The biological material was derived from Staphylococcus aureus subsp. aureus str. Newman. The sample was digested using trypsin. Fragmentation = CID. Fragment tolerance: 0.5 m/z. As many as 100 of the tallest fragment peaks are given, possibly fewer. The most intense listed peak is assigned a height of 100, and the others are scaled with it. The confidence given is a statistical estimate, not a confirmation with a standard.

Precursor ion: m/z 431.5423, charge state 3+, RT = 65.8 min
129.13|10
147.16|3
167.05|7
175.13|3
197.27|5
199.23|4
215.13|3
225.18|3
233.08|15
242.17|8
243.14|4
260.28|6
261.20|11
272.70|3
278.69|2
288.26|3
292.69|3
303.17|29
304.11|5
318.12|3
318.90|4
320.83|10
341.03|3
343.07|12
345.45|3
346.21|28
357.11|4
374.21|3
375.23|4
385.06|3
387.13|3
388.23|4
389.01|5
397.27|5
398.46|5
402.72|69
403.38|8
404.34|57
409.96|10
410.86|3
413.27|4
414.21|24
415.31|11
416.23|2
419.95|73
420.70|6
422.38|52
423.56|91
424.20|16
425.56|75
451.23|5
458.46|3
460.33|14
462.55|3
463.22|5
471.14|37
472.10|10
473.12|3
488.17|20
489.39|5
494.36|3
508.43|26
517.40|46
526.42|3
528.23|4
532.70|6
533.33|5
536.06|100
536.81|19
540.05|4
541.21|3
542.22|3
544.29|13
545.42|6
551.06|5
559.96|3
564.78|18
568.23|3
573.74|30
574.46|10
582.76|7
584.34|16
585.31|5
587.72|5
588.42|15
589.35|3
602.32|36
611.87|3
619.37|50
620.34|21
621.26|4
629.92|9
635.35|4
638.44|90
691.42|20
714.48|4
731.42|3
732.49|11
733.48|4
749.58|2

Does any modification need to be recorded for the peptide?
Yes. To be listed: oxidation on M7.

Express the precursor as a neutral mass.
M = (m/z − 1.00728) × 3 = 1291.605 Da.

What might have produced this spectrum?
QMNDLFM(+15.99)HLK [0.99]

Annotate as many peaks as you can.
129.13: y1-H2O; 147.16: y1; 346.21: y5++ or a3; 374.21: b3; 397.27: y3; 402.72: y6++; 425.56: prec-H2O+++; 460.33: y7++; 471.14: b4-H2O; 472.10: b4-H2O isotope; 508.43: b8-H2O++ or y8-H2O++; 517.40: y8++ or b8++; 544.29: y4; 564.78: b9-H2O++; 573.74: b9++ or y9-H2O++; 602.32: b5; 691.42: y5